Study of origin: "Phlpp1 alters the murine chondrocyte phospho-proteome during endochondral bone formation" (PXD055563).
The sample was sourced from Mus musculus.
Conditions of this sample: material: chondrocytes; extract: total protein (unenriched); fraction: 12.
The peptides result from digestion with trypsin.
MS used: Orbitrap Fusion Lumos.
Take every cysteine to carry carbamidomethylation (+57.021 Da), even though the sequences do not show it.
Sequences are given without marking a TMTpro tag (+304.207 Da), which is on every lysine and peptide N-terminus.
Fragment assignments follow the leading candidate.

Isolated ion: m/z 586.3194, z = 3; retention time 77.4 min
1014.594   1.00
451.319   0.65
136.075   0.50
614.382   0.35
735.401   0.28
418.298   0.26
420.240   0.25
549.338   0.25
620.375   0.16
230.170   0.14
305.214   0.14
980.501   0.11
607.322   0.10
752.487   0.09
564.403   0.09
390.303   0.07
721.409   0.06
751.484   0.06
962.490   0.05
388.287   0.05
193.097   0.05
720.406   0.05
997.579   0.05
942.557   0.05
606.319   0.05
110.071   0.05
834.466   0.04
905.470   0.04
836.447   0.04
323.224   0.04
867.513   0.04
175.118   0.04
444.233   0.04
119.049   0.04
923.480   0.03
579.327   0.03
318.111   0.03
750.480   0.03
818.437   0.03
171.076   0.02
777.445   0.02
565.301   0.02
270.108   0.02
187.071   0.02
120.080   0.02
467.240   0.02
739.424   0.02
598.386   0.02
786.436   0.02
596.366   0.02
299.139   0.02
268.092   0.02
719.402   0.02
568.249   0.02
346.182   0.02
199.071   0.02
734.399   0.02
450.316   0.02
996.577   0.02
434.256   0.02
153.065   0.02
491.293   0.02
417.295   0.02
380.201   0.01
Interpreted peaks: 136.075 = Y immonium, 187.071 = int. AD, 305.214 = whole tag, 318.111 = int. MAD, 390.303 = a1, 418.298 = b1, 451.319 = y1, 549.338 = b2, 614.382 = y2, 620.375 = b3, 735.401 = b4, 777.445 = y3, 818.437 = b5-H2O, 834.466 = y4, 836.447 = b5, 905.470 = b6-H2O, 923.480 = b6, 962.490 = b7-H2O, 980.501 = b7
ID: IMADTSGYYK
Assignment confidence: 0.99
Chemical formula: C67[13C]14H127N13[15N]4O23S
Calculated mass: 1755.9363 Da
Precursor error: +0.1 ppm
Explained intensity: 52%
Backbone bonds with an ion: 9 of 9
Protein: Annexin A8 (Anxa8, O35640)
Protein positions: 307-316
Taxon: Mus musculus
Measured neutral mass: 1755.936 Da
Order not shown by the fragments: none